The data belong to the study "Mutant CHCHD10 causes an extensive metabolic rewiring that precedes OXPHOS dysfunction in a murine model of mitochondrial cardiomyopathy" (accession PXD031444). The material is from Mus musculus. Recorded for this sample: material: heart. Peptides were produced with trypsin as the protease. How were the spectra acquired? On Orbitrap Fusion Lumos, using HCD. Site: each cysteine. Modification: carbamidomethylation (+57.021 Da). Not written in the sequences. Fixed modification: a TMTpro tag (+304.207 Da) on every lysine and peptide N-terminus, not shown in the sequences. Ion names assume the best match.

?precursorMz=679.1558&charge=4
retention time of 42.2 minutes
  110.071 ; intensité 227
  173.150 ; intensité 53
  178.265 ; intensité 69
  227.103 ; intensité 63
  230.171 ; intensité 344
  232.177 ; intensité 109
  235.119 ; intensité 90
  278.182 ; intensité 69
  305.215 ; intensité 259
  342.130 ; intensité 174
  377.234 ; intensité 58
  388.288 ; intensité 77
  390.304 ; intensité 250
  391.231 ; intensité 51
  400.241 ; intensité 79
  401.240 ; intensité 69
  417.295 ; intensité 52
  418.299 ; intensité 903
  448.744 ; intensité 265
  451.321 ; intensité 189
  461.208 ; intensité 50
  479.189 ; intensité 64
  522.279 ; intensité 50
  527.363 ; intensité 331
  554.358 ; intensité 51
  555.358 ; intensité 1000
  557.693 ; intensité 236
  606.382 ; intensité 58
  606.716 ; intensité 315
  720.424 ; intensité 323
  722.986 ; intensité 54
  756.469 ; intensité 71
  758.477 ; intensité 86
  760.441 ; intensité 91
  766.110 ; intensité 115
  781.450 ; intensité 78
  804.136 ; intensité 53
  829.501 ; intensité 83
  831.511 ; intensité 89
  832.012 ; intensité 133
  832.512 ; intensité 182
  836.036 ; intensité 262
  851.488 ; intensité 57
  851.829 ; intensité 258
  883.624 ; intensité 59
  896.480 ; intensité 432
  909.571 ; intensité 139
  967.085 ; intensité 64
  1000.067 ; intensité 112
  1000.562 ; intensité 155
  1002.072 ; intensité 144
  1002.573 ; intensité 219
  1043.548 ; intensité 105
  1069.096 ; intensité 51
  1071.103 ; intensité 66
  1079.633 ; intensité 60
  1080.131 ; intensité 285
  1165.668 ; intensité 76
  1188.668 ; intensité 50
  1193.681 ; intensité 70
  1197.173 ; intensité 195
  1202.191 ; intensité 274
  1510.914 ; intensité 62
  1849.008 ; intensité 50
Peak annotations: 451.32 (y1 +K), 883.62 (y2 +K), 722.99 (y4++ +KE), 836.04 (y6++ +PE), 557.69 (y6+++), 909.57 (y7++ +F), 606.72 (y7+++), 967.09 (y8++ +D), 1080.13 (y10++ +PE), 720.42 (y10+++), 766.11 (y11+++ +H), 418.30 (b1 +L), 555.36 (b2 +H), 278.18 (b2++), 781.45 (b4 +PE), 391.23 (b4++), 896.48 (b5 +D), 448.74 (b5++), 1043.55 (b6 +F), 522.28 (b6++), 390.30 (a1), 527.36 (a2), 227.10 (internal PE), 235.12 (internal HP), 342.13 (internal PED), 479.19 (internal HPED), 110.07 (immonium H), 305.22 (whole tag)
Likeliest peptide: LHPEDFPEKEKK [secure]
Mods: only the fixed ones
Monoisotopic mass: 2712.5957 Da
Precursor mass error: -0.6 ppm
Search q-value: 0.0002
Protein match: NADH dehydrogenase [ubiquinone] 1 subunit C2 (Ndufc2, Q9CQ54)
Organism: Mus musculus
Neutral mass: 2712.594 Da